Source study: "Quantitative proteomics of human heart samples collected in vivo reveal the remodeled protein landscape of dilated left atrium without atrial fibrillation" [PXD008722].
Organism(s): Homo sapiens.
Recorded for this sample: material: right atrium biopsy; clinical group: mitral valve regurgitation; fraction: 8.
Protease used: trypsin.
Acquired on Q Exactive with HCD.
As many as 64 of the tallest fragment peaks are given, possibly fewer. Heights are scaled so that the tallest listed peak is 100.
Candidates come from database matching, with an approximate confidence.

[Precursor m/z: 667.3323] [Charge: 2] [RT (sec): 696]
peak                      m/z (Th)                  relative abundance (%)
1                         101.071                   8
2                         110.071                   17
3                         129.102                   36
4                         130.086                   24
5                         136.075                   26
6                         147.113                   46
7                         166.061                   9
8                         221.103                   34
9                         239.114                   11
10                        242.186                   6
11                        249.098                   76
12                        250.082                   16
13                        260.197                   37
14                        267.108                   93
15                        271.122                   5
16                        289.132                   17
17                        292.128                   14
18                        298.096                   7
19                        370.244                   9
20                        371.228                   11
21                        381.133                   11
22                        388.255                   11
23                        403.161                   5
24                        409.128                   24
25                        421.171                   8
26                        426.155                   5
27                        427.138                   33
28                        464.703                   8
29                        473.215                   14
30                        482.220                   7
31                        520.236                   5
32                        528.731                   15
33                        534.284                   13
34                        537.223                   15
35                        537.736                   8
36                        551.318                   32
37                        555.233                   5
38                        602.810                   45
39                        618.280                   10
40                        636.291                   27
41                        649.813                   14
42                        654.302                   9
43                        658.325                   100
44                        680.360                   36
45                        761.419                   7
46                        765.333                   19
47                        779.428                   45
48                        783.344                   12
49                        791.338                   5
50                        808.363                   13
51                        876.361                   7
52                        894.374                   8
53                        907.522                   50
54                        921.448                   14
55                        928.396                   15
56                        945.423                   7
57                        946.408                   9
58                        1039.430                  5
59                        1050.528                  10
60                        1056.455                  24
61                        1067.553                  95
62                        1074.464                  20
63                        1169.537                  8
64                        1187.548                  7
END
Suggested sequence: EHC[+57.0215]KVEYQIK
Estimated confidence: confident
Other contenders: none
PTMs: carbamidomethylation on C3
Calculated monoisotopic mass: 1332.6496 Da
Explained intensity: 86%
Cleavages seen: 9 of 9
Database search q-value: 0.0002
Protein match: Carboxymethylenebutenolidase homolog (CMBL, Q96DG6)
Protein positions: 196-205
Species: Homo sapiens
Precursor neutral mass: 1332.650 Da
Stretches of unproven order: none
Interpreted peaks:
Imm-Q: 101.071
Imm-H: 110.071
y1-H2O: 129.102
y1-NH3: 130.086
Imm-Y: 136.075
y1: 147.113
a2: 239.114
y2-H2O: 242.186
b2-H2O: 249.098
y2: 260.197
b2: 267.108
internal C[+57.0215]K: 289.132
internal YQ: 292.128
internal HC[+57.0215]: 298.096
y3-H2O: 370.244
y3-NH3: 371.228
y3: 388.255
internal EYQ-H2O: 403.161
b3-H2O: 409.128
internal EYQ: 421.171
b3: 427.138
b7-H2O^2: 464.703
internal VEYQ: 520.236
b8-H2O^2: 528.731
y8^2: 534.284
b4-H2O: 537.223
b8^2: 537.736
y4: 551.318
b4: 555.233
y9^2: 602.810
b5-H2O: 636.291
b5: 654.302
prec-H2O^2: 658.325
y5: 680.360
y6-H2O: 761.419
b6-H2O: 765.333
y6: 779.428
b6: 783.344
y7: 907.522
b7-H2O: 928.396
b7: 946.408
y8-NH3: 1050.528
b8-H2O: 1056.455
y8: 1067.553
b8: 1074.464
b9-H2O: 1169.537
b9: 1187.548